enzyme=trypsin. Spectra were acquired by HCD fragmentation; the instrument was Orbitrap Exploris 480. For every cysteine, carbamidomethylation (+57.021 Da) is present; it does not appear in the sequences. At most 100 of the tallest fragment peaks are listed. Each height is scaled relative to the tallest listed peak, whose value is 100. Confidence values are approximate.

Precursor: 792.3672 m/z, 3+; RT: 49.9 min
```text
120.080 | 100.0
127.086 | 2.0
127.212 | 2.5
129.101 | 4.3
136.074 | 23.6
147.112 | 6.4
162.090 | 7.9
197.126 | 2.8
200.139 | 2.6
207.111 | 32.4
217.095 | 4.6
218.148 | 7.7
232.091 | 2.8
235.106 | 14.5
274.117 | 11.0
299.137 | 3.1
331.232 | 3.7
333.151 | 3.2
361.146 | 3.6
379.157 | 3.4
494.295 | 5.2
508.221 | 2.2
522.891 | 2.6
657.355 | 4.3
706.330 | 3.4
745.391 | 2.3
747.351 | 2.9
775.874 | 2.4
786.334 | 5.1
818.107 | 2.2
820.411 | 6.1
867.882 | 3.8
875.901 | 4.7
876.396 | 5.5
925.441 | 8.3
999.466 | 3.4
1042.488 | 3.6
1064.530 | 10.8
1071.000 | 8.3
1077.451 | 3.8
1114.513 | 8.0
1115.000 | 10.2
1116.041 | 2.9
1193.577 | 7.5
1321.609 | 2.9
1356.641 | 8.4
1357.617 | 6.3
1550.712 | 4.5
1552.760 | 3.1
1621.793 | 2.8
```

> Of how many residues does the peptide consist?
Residue count: 20.

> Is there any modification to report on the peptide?
None.

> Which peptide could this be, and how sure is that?
#1 FSGSFVEAGHYEPFYYYIAK, good, 90%

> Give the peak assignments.
mz,ion
120.080,F immonium
207.111,a2+
136.074,Y immonium
235.106,b2+
274.117,b3-H2O+
1064.530,y8+
1115.000,b19++
1356.641,y10+
925.441,y15++
1071.000,y18++
1114.513,y19++
218.148,y2+
1193.577,y9+
147.112,y1+
820.411,y6+
876.396,y14++ M+1
494.295,y4+
875.901,y14++
217.095,b2-H2O+
1550.712,y12+
657.355,y5+
129.101,y1-H2O+
331.232,y3+
1042.488,y17++
361.146,b4-H2O+
379.157,b4+
747.351,y11++
232.091,internal SGS
200.139,y2-H2O+
508.221,b5-H2O+

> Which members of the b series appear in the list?
b2, b4 and b19.

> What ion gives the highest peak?
Ion F immonium is the peak at m/z 120.080: the immonium ion of phenylalanine.

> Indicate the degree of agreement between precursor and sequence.
The calculated m/z equals 792.3722; accordingly, the error equals -6.3 ppm.